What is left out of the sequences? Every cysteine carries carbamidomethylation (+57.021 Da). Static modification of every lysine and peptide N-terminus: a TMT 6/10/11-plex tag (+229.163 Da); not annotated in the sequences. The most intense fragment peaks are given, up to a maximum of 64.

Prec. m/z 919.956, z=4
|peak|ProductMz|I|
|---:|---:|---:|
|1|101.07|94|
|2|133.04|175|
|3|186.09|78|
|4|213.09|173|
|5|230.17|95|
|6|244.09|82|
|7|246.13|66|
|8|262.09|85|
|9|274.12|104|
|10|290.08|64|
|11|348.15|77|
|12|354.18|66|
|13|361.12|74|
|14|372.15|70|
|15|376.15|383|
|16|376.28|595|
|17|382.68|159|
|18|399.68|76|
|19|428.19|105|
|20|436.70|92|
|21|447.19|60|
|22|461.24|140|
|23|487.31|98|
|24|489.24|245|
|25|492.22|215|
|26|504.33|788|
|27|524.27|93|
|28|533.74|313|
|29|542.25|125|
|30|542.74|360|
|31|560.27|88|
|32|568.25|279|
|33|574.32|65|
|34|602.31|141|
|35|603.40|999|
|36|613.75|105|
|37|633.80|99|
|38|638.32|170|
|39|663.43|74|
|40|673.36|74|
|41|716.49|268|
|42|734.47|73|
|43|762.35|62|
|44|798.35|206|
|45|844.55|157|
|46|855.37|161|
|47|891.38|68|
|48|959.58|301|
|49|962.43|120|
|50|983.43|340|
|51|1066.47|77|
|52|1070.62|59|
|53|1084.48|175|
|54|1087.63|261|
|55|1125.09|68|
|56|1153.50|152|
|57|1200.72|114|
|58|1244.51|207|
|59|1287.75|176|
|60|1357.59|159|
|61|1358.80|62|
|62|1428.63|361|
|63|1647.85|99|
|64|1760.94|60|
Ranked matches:
* YMNCGQTCIAPDYILCEASLQDQIVQK (0.99)
Modified residues: only the fixed ones
Cleavages seen: 21 of 26
Protein: Aldehyde dehydrogenase family 3 member A2 (Aldh3a2, A0A8I6AF13)
Position in protein: 311-337
Measured neutral mass: 3675.795 Da
Stretches of unproven order: Y1-M2, P11-I14, C16-E17
Assigned peaks:
m/z 603.40: y3
m/z 504.33: y2
m/z 376.28: y1
m/z 376.15: int PDY
m/z 1428.63: b10
m/z 983.43: b6
m/z 959.58: y6
m/z 716.49: y4
m/z 1087.63: y7
m/z 489.24: int PDYI
m/z 1244.51: b8
m/z 798.35: b4
m/z 1287.75: y9
m/z 1084.48: b7
m/z 133.04: immonium C(cam)
m/z 213.09: int PD
m/z 638.32: b3
m/z 855.37: b5
m/z 1357.59: b9
m/z 844.55: y5
m/z 1200.72: y8
m/z 274.12: int CI
m/z 1647.85: y12
m/z 487.31: y2-NH3
m/z 230.17: intact tag
m/z 101.07: immonium Q
m/z 524.27: b2
m/z 262.09: int TC
m/z 244.09: int QD
m/z 186.09: int GQ
m/z 1066.47: b7-H2O
m/z 361.12: int CEA
m/z 372.15: int QDQ
m/z 1125.09: y17++
m/z 246.13: int CI-CO
m/z 290.08: int CE
m/z 1358.80: y10
m/z 762.35: int PDYILC
m/z 447.19: int APDY
m/z 1760.94: y13

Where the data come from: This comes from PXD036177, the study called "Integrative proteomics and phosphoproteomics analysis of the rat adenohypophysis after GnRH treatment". Sample species: Rattus norvegicus. The study asks how gonadotropin-releasing hormone (GnRH) stimulation changes protein abundance and protein phosphorylation in the rat adenohypophysis, in relation to FSH synthesis and secretion. Male rats received a GnRH analog (gonadorelin) or served as negative controls, three pooled replicates per group. Samples were TMT-labelled, combined, fractionated by high-pH HPLC and analysed for the proteome and an IMAC-enriched phosphoproteome. The sample: material: adenohypophysis; multiplexed conditions: negative control and GnRH (gonadorelin) treated. Enzymatic digestion was performed using trypsin. MS instrument: Q Exactive HF | fragmentation: HCD.